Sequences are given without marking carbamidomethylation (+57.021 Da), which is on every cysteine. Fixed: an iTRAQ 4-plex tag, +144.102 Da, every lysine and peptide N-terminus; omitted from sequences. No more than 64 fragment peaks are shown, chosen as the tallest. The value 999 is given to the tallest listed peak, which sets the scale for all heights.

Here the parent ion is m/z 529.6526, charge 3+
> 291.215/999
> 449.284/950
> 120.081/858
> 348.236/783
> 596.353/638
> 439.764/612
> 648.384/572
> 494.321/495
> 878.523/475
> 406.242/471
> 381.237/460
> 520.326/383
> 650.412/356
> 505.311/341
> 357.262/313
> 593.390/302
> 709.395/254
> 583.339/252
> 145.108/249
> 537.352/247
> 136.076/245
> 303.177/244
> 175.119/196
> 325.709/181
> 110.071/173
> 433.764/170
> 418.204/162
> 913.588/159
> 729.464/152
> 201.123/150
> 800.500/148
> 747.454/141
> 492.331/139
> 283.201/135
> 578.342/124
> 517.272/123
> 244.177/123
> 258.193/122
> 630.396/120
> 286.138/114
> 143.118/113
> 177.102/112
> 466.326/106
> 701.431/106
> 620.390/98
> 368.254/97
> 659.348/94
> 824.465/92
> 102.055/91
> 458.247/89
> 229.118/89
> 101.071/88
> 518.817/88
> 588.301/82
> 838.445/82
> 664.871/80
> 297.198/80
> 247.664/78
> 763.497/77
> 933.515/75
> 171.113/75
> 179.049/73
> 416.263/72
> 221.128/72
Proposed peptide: VHLVGIDIFTGK
Probability: 99%
Other possibilities: none close
Chemical formula: C69[13C]6H123N17[15N]2O18
Monoisotopic mass: 1585.9435 Da
Precursor mass error: -4.8 ppm
Order not fixed by the main ion series: none
Ions assigned:
y1: 291.22
y3: 449.28
immonium F: 120.08
y2: 348.24
y4: 596.35
b7²⁺: 439.76
b3: 494.32
b7: 878.52
b2: 381.24
b5: 650.41
b4: 593.39
whole tag: 145.11
b5²⁺: 325.71
immonium H: 110.07
int ID-CO: 201.12
y4-H2O: 578.34
b1: 244.18
int GID: 286.14
int GI-CO: 143.12
a3: 466.33
y6: 824.47
int ID: 229.12
b4²⁺: 297.20
b3²⁺: 247.66
b6: 763.50
int GI: 171.11

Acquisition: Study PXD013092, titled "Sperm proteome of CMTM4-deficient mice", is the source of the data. Sample species: Mus musculus. Sample details: material: sperm; itraq mix: Cmtm4 knockout and wild type. The enzyme used for digestion was trypsin. Spectrometer: Q Exactive.